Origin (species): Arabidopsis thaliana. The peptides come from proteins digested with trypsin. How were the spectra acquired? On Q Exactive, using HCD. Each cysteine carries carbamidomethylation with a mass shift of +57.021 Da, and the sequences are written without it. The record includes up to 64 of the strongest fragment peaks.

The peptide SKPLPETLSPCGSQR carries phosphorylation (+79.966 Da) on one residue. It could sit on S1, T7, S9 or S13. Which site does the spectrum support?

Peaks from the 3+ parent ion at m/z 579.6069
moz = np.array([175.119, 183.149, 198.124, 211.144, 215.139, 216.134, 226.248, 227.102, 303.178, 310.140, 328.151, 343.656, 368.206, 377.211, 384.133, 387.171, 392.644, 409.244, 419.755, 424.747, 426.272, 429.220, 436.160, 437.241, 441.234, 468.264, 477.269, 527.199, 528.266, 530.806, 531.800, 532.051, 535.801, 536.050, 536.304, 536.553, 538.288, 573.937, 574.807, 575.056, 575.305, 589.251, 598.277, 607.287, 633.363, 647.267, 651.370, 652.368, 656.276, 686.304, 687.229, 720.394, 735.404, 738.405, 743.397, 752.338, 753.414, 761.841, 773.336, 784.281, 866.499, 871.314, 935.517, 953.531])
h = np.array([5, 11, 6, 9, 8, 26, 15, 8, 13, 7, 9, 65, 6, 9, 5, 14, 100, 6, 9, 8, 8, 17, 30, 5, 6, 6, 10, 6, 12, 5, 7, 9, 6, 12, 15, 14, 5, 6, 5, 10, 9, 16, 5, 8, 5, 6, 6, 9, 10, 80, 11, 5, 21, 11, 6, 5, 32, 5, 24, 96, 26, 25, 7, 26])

The fragment evidence, y6^2 at 392.644, y6 at 784.281 and b9 at 953.531, agrees with S13 but not with S9. When tested against y6^2 at 392.644, b7 at 753.414 and y6 at 784.281, the placement at S13 holds and the placement at T7 does not. Checked against y6^2 at 392.644, b7 at 753.414 and y6 at 784.281: S13 fits, no fit for S1. Answer: S13 (SKPLPETLSPCGS[Phospho]QR).

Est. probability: 0.99
Interpreted peaks:
y1 175.119
y2 303.178
y4 527.199
y5 687.229
y6 784.281
y6^2 392.644
y7 871.314
y7^2 436.160
y11^2 656.276
b2 216.134
b4 426.272
b6 652.368
b7 753.414
b7^2 377.211
b8 866.499
b9 953.531
b9^2 477.269
y4-H3PO4 429.220
y5-H3PO4 589.251
y6-H3PO4 686.304
y6-H3PO4^2 343.656
y6-NH3^2 384.133
y7-H3PO4 773.336
y7-H3PO4^2 387.171
y11-H3PO4^2 607.287
y11-H2O^2 647.267
y13-H2O^2 752.338
b2-H2O 198.124
b4-NH3 409.244
b7-H2O 735.404
b7-H2O^2 368.206
b8-H2O^2 424.747
b9-H2O 935.517
b9-H2O^2 468.264
prec-NH3^3 573.937
internal-PL-CO 183.149
internal-PL 211.144
internal-TL 215.139
internal-PE 227.102
internal-PET-H2O 310.140
internal-PET 328.151
internal-PLPE 437.241
internal-LPET 441.234
internal-PETLS 528.266
internal-PLPET 538.288
internal-PLPETL 651.370